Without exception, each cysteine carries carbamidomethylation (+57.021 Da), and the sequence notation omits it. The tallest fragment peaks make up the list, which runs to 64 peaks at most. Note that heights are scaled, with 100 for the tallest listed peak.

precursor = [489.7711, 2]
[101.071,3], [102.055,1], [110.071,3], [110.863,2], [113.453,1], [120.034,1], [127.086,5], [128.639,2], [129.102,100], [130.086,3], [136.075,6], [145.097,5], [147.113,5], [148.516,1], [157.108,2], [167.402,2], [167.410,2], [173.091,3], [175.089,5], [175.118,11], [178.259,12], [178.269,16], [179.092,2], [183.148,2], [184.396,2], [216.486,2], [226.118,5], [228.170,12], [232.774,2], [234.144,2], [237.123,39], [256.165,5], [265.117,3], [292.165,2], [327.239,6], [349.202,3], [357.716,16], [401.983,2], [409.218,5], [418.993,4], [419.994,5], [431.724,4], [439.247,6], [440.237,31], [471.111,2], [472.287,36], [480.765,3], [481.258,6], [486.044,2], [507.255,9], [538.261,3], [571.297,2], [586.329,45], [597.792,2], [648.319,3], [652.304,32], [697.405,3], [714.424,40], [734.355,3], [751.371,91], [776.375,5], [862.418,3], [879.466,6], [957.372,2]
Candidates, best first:
1. VKVNEAYR | high, 95%
PTMs: none
Formula: C43H71N13O13
Calculated mass: 977.5294 Da
Mass error: -1.8 ppm
Share of listed intensity explained: 34%
Bonds covered: 6 of 7
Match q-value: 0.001
Observed mass: 977.528 Da
Stretches of unproven order: A6-Y7
Explained peaks: 175.12 = y1; 409.22 = y3; 538.26 = y4; 652.30 = y5; 751.37 = y6; 879.47 = y7; 440.24 = y7^2; 228.17 = b2; 327.24 = b3; 157.11 = y1-H2O; 431.72 = y7-NH3^2; 480.77 = precursor-H2O^2; 481.26 = precursor-NH3^2; 102.06 = immonium E; 136.08 = immonium Y

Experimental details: enzyme=trypsin. Precursors were fragmented using HCD; instrument: Orbitrap Fusion Lumos.